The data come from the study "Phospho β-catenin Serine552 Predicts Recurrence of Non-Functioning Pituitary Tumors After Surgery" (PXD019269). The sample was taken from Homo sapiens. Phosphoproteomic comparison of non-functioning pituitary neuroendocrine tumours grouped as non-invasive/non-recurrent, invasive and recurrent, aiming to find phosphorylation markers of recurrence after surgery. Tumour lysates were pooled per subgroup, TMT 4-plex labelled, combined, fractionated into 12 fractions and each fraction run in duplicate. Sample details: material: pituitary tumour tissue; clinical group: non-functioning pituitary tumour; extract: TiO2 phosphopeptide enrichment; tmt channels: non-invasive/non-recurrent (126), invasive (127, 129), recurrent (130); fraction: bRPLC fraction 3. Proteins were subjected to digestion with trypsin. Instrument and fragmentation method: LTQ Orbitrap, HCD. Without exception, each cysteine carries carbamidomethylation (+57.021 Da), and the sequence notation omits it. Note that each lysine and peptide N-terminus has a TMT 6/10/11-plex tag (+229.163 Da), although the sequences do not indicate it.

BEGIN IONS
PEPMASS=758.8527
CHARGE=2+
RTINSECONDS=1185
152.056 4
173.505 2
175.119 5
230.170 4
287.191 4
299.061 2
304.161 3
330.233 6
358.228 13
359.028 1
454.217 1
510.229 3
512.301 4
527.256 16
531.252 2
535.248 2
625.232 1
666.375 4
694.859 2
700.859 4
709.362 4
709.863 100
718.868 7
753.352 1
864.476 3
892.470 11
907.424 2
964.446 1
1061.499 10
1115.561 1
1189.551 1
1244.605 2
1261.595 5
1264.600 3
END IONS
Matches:
1. GAPGPGPEPGS[Phospho]ER (confidence 99%)
Molecular formula: C58[13C]4H99N17[15N]O24P
Explained intensity: 83%
Bond coverage: 7 of 12
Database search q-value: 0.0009
From protein: Serine/arginine repetitive matrix protein 3 (SRRM3, A6NNA2)
Species: Homo sapiens
Observed mass: 1515.691 Da
Order not shown by the fragments: P3-G4, P5-G6, P7-E8, P9-S11
Assignments:
mz,ion
175.12,y1
304.16,y2
625.23,y5
287.19,b1
358.23,b2
512.30,b4
666.38,b6
892.47,b8
527.26,y5-H3PO4
753.35,y7-H3PO4
907.42,y9-H3PO4
454.22,y9-H3PO4(2+)
964.45,y10-H3PO4
1061.50,y11-H3PO4
531.25,y11-H3PO4(2+)
1115.56,b11-H3PO4
1244.61,b12-H3PO4
330.23,a2
864.48,a8
709.86,prec-H3PO4(2+)
535.25,internal PGPGPE
230.17,whole tag